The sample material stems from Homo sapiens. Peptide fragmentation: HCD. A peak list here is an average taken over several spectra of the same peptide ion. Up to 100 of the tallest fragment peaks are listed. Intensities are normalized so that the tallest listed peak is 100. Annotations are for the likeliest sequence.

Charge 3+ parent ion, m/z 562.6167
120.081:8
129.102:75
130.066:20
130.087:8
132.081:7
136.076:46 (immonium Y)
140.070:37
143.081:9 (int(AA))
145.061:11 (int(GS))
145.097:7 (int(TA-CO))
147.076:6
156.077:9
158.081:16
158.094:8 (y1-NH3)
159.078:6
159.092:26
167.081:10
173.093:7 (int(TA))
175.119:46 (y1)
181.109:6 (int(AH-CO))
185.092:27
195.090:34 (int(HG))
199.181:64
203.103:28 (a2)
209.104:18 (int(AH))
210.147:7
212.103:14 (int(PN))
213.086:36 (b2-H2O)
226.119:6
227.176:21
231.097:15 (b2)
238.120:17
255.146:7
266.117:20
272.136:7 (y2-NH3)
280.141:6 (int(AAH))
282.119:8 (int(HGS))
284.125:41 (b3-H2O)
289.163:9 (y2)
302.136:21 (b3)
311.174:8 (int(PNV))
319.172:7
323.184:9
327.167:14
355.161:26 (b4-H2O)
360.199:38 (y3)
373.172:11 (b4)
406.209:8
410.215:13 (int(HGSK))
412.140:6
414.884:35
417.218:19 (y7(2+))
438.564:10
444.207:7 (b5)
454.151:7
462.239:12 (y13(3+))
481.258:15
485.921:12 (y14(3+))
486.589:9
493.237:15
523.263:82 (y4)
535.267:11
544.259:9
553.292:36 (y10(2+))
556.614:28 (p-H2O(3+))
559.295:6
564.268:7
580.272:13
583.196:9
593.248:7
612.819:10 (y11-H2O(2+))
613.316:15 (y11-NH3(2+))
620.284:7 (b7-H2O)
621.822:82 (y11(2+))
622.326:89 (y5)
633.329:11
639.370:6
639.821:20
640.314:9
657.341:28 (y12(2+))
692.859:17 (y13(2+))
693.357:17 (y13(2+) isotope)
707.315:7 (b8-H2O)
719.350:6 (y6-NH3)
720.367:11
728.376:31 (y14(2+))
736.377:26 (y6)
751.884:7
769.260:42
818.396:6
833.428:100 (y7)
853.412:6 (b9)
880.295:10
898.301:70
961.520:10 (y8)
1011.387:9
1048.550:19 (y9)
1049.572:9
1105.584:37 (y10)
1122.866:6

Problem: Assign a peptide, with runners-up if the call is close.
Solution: ETAAAHGSKPNVYANR
Confidence: 0.99
Could also be: none in contention